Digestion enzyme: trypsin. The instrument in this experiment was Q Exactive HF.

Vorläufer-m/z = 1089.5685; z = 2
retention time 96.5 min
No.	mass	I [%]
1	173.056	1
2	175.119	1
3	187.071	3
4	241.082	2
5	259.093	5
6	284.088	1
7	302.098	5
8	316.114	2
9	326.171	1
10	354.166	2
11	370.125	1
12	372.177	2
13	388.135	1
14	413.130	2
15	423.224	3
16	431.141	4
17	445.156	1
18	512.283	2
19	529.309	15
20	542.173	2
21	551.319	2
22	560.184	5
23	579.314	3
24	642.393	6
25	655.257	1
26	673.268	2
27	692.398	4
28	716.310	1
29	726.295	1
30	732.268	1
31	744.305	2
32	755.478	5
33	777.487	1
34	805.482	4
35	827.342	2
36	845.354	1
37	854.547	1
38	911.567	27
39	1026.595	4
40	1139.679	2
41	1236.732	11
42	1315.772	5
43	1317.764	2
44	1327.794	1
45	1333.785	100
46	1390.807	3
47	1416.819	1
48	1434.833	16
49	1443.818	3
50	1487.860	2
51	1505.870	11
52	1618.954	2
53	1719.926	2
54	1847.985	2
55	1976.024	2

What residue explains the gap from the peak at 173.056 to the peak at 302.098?
gap=129.042; residue=glutamate (E); residue mass=129.043

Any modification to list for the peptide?
No modification to report.

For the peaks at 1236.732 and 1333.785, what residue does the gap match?
It works out to 97.053, which fits proline (P) (residue mass 97.053).

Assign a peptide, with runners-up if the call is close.
DGEEELATPPLDGVILPGVTR, 0.99

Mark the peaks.
175.119 (y1), 529.309 (y5), 642.393 (y6), 755.478 (y7), 854.547 (y8), 911.567 (y9), 1026.595 (y10), 1139.679 (y11), 1236.732 (y12), 1333.785 (y13), 1434.833 (y14), 1505.870 (y15), 1618.954 (y16), 173.056 (b2), 302.098 (b3), 431.141 (b4), 560.184 (b5), 673.268 (b6), 744.305 (b7), 845.354 (b8), 512.283 (y5-NH3), 1315.772 (y13-H2O), 1416.819 (y14-H2O), 1487.860 (y15-H2O), 284.088 (b3-H2O), 413.130 (b4-H2O), 542.173 (b5-H2O), 655.257 (b6-H2O), 726.295 (b7-H2O), 827.342 (b8-H2O), 716.310 (a7), 187.071 (internal GE), 241.082 (internal EE-H2O), 259.093 (internal EE), 316.114 (internal GEE), 326.171 (internal PLD), 354.166 (internal EEL-H2O), 370.125 (internal EEE-H2O), 372.177 (internal EEL), 388.135 (internal EEE), 423.224 (internal PPLD), 445.156 (internal GEEE), 579.314 (internal PPLDGV)